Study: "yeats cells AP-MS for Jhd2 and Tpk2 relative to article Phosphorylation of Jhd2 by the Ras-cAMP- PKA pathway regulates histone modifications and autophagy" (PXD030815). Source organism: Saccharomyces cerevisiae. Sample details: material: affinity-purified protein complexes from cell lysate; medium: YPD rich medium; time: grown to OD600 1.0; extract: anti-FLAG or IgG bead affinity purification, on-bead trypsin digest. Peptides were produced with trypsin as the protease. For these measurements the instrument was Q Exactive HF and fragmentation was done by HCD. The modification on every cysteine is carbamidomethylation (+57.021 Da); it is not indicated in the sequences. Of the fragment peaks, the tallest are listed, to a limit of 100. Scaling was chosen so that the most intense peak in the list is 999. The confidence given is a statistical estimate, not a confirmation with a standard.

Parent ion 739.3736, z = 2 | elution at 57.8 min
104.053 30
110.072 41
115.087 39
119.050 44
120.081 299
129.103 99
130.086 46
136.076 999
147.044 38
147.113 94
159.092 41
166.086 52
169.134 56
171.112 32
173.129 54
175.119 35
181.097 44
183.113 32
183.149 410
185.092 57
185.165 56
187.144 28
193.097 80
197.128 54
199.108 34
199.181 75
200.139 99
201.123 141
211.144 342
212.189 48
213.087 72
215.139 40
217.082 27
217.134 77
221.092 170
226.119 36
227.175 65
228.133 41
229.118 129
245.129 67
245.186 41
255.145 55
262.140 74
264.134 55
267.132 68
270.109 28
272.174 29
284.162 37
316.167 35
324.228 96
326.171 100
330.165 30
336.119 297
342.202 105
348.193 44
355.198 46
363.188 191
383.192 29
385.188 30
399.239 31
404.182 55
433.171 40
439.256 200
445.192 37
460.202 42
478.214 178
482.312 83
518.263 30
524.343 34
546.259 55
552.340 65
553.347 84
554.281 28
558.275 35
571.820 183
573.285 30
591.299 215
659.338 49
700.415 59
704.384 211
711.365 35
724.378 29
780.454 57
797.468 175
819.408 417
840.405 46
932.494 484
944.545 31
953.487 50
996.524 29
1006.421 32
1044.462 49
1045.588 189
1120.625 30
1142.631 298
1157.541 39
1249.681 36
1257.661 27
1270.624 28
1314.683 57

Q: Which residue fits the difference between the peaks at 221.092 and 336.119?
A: That is a gap of 115.027, so it matches aspartate (D) (residue mass 115.027).

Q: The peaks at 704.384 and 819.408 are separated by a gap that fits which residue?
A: Between the peaks lies a gap of 115.024, matching aspartate (D), for which the residue mass is 115.027.

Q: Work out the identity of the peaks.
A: 147.113 -> y1, 262.140 -> y2, 363.188 -> y3, 478.214 -> y4, 591.299 -> y5, 704.384 -> y6, 819.408 -> y7, 932.494 -> y8, 1045.588 -> y9, 1142.631 -> y10, 571.820 -> y10 2+, 1257.661 -> y11, 1314.683 -> y12, 221.092 -> b2, 336.119 -> b3, 433.171 -> b4, 546.259 -> b5, 659.338 -> b6, 129.103 -> y1-H2O, 130.086 -> y1-NH3, 460.202 -> y4-H2O, 573.285 -> y5-H2O, 193.097 -> a2, 518.263 -> a5, 183.149 -> PL-CO internal, 185.092 -> DP-CO internal, 199.181 -> LL-CO internal, 201.123 -> LD-CO internal, 211.144 -> PL internal, 213.087 -> DP internal, 217.082 -> DT internal, 227.175 -> LL internal, 229.118 -> LD internal, 270.109 -> GDP internal, 324.228 -> PLL internal, 326.171 -> DPL internal, 330.165 -> LDT internal, 342.202 -> LLD internal, 383.192 -> GDPL internal, 439.256 -> DPLL internal, 445.192 -> LDTD internal, 552.340 -> PLLDI internal, 136.076 -> imm. Y

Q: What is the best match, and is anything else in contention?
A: YGDPLLDILDTDK
Est. probability: 99%
Other possibilities: none

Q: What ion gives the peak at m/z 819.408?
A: The peak at m/z 819.408 is y7: the last 7 residues (DILDTDK), charge 1+.

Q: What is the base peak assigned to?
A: For m/z 136.076, the assignment is imm. Y: the immonium ion of tyrosine.